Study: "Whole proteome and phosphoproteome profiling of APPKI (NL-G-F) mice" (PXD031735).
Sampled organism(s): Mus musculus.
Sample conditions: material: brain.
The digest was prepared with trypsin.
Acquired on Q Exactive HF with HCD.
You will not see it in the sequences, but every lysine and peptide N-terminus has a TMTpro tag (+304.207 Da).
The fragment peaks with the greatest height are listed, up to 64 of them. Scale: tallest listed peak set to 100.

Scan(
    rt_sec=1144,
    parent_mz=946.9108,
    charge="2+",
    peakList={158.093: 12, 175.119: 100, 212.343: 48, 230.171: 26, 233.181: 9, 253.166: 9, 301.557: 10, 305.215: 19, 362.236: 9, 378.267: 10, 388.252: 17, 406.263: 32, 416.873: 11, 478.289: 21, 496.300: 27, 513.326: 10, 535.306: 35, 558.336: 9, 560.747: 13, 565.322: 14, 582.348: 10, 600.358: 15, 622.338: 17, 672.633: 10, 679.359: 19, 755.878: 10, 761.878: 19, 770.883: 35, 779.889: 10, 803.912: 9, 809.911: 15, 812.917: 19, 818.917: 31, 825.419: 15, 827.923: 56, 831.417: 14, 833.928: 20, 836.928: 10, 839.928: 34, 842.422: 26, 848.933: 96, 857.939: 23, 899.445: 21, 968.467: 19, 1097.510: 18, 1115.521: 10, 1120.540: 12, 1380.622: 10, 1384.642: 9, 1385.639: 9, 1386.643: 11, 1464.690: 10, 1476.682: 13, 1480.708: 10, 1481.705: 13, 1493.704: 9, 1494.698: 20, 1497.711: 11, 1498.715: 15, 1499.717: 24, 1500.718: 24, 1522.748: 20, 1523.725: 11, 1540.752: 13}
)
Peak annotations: 175.119 = y(1) +R, 406.263 = b(1) +T, 535.306 = b(2) +E, 622.338 = b(3) +S, 679.359 = b(4) +G, 842.422 = b(5) +Y, 899.445 = b(6) +G, 1115.521 = b(8) +SE, 158.093 = y(1)-NH3, 513.326 = y(4)-H3PO4, 968.467 = b(7)-H2O, 1097.510 = b(8)-H2O, 378.267 = a(1), 305.215 = whole tag
Candidate: TESGYGSES(ph)S(ph)LRR (0.70) or TESGYGS(ph)ESS(ph)LRR (0.25)
Too few site-determining ions to place the modification firmly.
Protein: Ceramide transfer protein (Cert1, Q9EQG9)
Taxon: Mus musculus